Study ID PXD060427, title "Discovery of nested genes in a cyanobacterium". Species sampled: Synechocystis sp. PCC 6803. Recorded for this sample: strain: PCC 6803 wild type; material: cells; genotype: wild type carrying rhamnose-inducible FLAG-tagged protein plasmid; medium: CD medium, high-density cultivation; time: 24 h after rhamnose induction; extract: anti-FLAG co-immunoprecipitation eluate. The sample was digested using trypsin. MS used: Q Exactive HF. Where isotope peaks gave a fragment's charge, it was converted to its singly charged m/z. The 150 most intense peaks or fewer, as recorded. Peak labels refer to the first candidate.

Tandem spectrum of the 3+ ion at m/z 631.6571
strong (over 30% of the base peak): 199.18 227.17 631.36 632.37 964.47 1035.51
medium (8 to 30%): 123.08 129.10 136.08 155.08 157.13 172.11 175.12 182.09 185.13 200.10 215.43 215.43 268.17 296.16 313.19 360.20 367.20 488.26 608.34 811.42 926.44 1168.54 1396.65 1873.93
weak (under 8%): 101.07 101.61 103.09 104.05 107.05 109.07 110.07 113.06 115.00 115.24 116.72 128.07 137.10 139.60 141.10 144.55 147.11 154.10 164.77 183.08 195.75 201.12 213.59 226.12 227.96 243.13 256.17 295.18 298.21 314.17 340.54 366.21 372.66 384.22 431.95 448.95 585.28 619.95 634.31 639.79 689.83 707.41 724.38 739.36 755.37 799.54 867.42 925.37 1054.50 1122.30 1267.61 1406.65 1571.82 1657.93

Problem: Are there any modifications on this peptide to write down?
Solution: Modifications to report: none.

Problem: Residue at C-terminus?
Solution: It is arginine (R).

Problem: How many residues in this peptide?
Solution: Its length is 17 residues.

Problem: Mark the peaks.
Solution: 175.12: y1+, 360.20: y3+, 488.26: y4+, 724.38: y6+, 811.42: y7+, 926.44: y8+, 1054.50: y9+, 1168.54: y10+, 1267.61: y11+, 634.31: y11++, 1396.65: y12+, 755.37: y13++, 200.10: b2+, 313.19: b3+, 384.22: b4+, 689.83: y12-H2O++, 182.09: b2-H2O+, 183.08: b2-NH3+, 295.18: b3-H2O+, 296.16: b3-NH3+, 366.21: b4-H2O+, 367.20: b4-NH3+, 608.34: b6-H2O+, 707.41: b7-H2O+, 101.07: a1+, 172.11: a2+, 256.17: internal AIA, 298.21: internal IAI, 314.17: internal AIE, 110.07: imm. H

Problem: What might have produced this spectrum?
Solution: QAIAIEVNQDSVHQGQR - 99%

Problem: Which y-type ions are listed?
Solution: y1, y3, y4, y6, y7, y8, y9, y10, y11, y12 and y13.